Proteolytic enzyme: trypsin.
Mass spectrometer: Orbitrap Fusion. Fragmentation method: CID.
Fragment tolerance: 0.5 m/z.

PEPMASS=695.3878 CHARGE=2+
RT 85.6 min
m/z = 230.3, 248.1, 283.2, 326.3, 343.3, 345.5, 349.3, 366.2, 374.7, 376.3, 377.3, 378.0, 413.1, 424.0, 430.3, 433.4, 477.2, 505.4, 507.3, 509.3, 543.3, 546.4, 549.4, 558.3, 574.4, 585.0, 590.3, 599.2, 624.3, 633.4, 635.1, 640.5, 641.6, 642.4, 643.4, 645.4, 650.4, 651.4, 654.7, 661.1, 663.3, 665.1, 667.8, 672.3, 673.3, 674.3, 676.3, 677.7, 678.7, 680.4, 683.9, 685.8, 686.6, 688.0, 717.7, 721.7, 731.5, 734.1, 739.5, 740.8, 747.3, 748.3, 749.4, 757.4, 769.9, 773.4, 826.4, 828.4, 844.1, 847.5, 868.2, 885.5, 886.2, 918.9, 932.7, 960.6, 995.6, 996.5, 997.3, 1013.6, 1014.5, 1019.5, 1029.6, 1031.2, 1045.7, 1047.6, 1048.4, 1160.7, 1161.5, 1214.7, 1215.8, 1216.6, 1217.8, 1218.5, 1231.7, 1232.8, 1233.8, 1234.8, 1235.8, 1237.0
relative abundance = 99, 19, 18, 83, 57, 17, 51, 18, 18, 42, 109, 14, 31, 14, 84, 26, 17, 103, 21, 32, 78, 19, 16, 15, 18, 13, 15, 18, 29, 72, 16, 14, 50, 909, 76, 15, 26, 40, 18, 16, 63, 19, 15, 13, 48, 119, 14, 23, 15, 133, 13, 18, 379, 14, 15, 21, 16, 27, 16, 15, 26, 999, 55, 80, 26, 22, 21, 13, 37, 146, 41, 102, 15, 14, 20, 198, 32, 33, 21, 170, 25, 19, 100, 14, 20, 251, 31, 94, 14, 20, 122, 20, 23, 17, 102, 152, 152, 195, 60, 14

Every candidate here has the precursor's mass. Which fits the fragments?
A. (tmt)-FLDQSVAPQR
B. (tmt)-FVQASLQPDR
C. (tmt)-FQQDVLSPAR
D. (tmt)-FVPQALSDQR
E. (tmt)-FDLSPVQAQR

C: (tmt)-FQQDVLSPAR.

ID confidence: 0.99
Peak annotations: 343.3 (y3); 430.3 (y4); 543.3 (y5); 642.4 (y6); 757.4 (y7); 885.5 (y8); 1013.6 (y9); 507.3 (y9^2); 377.3 (b1); 505.4 (b2); 633.4 (b3); 748.3 (b4); 847.5 (b5); 960.6 (b6); 1047.6 (b7); 1215.8 (b9); 326.3 (y3-17); 624.3 (y6-18); 995.6 (y9-18); 996.5 (y9-17); 1029.6 (b7-18); 349.3 (a1); 686.6 (p-18^2); 643.4 (y6+i); 749.4 (b4+i); 997.3 (y9-17+i); 1014.5 (y9+i); 1048.4 (b7+i); 1216.6 (b9+i)